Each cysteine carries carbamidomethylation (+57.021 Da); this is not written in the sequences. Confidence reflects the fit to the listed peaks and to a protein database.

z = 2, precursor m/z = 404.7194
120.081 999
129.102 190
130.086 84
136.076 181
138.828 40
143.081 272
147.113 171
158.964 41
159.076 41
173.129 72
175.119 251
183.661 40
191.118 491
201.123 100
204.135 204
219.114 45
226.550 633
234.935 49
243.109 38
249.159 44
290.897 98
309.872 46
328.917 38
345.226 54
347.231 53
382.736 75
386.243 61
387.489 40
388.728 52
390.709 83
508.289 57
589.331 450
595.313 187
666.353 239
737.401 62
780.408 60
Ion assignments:
m/z 136.076: imm. Y
m/z 143.081: b2
m/z 175.119: y1
m/z 345.226: y3
m/z 508.289: y4
m/z 595.313: y5
m/z 666.353: y6
m/z 737.401: y7
Hits:
1) AAASYGLR	firm
Molecular formula: C35H57N11O11
Theoretical neutral mass: 807.4239 Da
Precursor mass error: +0.4 ppm
Intensity explained: 23%
Order not fixed by the main ion series: G6-L7

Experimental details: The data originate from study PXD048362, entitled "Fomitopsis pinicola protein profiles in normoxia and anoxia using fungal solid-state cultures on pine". Source species: Fomitopsis pinicola. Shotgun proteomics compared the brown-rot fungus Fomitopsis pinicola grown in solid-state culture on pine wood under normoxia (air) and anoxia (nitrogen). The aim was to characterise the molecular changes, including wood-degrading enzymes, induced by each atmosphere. Protein digestion was performed with trypsin. Acquisition instrument: Orbitrap Exploris 480.